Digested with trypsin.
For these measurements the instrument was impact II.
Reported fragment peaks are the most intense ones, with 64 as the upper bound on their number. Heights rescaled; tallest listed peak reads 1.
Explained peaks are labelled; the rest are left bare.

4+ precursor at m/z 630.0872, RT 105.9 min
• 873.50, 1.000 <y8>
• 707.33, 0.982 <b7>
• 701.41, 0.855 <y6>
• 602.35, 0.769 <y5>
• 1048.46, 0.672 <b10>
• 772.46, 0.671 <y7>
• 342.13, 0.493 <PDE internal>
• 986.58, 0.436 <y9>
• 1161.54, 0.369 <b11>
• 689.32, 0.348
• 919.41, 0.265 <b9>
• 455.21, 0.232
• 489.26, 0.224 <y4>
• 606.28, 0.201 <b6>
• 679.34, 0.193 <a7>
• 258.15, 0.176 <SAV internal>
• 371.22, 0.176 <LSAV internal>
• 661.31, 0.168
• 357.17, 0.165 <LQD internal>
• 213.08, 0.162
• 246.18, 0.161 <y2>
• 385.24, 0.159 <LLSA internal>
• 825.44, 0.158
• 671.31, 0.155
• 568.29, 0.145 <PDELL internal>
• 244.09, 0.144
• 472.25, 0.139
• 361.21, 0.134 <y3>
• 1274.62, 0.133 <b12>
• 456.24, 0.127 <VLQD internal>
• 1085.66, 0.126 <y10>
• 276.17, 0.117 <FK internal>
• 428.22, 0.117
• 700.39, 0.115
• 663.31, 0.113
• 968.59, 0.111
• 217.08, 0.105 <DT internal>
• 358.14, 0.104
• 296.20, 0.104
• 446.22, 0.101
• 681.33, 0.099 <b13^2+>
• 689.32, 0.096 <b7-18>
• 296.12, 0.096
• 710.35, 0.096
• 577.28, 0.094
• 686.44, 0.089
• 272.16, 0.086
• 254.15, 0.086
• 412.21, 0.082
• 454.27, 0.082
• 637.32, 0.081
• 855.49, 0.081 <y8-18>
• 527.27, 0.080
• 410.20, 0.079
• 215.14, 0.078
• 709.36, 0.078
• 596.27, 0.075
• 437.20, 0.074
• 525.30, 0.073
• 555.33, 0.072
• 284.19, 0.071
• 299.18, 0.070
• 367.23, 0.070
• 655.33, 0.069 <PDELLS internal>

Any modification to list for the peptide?
None.

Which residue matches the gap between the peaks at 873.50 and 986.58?
Observed difference: 113.08. Matching residue: leucine or isoleucine (L/I). Residue mass: 113.08.

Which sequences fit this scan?
GGFKDTTPDELLSAVLTAVLQDVK
P(correct): 99%

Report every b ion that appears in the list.
b6, b7, b9, b10, b11, b12 and b13.